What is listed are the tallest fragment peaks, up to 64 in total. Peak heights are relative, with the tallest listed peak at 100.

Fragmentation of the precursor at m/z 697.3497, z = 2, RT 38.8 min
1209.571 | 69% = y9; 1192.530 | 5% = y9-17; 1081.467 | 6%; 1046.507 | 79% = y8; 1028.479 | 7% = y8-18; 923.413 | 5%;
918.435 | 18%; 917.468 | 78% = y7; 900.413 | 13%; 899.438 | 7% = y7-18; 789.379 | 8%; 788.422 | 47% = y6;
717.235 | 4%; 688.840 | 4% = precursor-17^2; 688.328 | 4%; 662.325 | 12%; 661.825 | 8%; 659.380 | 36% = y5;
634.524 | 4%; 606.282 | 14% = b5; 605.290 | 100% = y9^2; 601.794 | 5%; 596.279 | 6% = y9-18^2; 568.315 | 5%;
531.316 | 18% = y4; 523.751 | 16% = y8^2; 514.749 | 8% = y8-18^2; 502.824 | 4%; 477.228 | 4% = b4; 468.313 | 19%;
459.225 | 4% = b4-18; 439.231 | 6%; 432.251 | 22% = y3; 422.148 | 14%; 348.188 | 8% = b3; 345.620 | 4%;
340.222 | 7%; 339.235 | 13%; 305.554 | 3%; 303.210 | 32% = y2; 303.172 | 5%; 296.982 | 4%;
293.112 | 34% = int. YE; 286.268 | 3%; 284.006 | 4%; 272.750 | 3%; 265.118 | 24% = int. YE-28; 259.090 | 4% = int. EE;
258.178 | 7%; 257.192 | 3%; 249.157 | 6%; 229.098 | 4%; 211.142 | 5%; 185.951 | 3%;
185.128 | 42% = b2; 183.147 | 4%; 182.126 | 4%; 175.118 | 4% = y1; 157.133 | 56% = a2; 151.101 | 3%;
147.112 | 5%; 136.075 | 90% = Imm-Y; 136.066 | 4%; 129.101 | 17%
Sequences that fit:
#1 LAYEEEQVEKR, 0.75

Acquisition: The biological material was derived from Homo sapiens. The experiment used HCD for fragmentation.